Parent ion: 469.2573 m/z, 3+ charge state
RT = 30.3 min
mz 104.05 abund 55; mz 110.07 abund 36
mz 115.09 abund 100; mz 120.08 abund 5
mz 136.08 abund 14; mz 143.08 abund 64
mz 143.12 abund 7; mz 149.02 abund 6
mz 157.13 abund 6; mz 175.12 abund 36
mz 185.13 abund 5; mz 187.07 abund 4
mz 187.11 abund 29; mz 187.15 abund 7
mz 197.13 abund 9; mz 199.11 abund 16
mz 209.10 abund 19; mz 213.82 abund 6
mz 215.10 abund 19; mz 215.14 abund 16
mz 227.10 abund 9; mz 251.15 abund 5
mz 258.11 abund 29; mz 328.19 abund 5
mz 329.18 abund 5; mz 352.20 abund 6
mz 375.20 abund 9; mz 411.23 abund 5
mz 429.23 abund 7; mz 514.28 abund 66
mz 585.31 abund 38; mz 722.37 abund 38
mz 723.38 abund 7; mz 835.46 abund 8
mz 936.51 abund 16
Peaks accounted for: 175.12 is y1 +R, 514.28 is y5, 585.31 is y6 +A, 722.37 is y7 +H, 835.46 is y8 +L, 936.51 is y9 +T, 143.08 is b2 +AA, 258.11 is b3 +D, 411.23 is b8++, 115.09 is a2, 187.11 is internal DV-CO, 187.15 is internal IT-CO, 197.13 is internal IT-H2O, 209.10 is internal HA, 215.10 is internal DV, 215.14 is internal IT, 251.15 is internal LH, 328.19 is internal DVI, 352.20 is internal TLH, 429.23 is internal DVIT, 110.07 is immonium H
Leading candidate: AADVITLHAPGGQR
How sure: 99%
Mods: none; Precursor mass error: +1.9 ppm; Bonds covered: 8 of 13; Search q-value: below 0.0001

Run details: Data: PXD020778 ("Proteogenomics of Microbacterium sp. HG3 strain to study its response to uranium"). The sample under study is from Microbacterium sp. Experimental condition: strain: HG3. Peptides were produced with trypsin as the protease. Data were collected on Q Exactive HF.